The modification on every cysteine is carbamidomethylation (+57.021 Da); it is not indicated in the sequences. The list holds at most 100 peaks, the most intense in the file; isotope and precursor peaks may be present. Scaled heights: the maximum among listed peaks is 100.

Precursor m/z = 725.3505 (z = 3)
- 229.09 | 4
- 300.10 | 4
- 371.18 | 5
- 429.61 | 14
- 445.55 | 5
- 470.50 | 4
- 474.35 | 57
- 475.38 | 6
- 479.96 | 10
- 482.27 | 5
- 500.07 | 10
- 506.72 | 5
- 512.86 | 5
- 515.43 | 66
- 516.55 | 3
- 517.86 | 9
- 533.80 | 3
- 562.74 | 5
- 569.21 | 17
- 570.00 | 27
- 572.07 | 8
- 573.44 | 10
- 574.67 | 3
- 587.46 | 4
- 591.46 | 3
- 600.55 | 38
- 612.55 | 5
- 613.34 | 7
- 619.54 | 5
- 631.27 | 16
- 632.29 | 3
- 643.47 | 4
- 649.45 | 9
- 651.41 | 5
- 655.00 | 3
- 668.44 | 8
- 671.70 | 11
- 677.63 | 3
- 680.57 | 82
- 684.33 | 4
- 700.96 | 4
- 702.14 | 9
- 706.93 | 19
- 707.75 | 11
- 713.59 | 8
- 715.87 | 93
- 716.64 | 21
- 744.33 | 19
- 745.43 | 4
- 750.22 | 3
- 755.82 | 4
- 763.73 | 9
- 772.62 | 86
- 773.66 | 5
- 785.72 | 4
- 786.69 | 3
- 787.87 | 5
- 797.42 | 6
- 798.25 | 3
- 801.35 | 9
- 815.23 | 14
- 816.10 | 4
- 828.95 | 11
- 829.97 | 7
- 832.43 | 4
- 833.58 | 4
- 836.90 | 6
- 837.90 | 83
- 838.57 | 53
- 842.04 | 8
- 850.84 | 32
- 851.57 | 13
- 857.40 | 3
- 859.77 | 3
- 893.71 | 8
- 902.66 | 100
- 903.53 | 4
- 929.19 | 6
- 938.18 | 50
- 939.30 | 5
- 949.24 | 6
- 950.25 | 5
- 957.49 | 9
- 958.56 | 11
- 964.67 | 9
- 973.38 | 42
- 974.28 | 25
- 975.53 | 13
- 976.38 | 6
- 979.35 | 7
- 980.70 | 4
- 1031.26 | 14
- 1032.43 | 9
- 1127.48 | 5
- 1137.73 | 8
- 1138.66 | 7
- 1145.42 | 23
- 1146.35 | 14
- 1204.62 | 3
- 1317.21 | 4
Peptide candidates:
1. LDAAEMLACGLATHFVPSDR: secure
Formula: C93H148N26O30S2 | Backbone bonds with an ion: 15 of 19 | Measured neutral mass: 2173.030 Da
Ion assignments: y4 at 474.35, y7 at 857.40, y8 at 958.56, y8 2+ at 479.96, y10 2+ at 572.07, y11 2+ at 600.55, y12 2+ at 680.57, y13 2+ at 715.87, y14 2+ at 772.62, y15 2+ at 837.90, y16 2+ at 902.66, y17 2+ at 938.18, y18 2+ at 973.38, y18 3+ at 649.45, y19 2+ at 1031.26, b2 at 229.09, b3 at 300.10, b4 at 371.18, b5 at 500.07, b6 at 631.27, b7 at 744.33, b8 at 815.23, b9 at 975.53, b11 at 1145.42, b15 2+ at 801.35, b16 2+ at 850.84, y13-H2O 2+ at 706.93, y15-H2O 2+ at 828.95, y18-H2O 2+ at 964.67, b5-H2O at 482.27, b6-H2O at 613.34, b8-H2O at 797.42, b9-H2O at 957.49, y14 3+ or y9 2+ at 515.43, b11 2+ or y5 at 573.44, y4 M+1 at 475.38, b6 M+1 at 632.29, b7 M+1 at 745.43, b8-H2O M+1 at 798.25, b8 M+1 at 816.10, b9 M+1 at 976.38, b11 M+1 at 1146.35

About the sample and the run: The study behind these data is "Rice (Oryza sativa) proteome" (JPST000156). Sample from Oryza sativa. Conditions of this sample: material: undifferentiated cultured cells; extract: tryptic digest. The proteins underwent trypsin digestion. The instrument used was LTQ Orbitrap. Fragment tolerance: 0.5 m/z.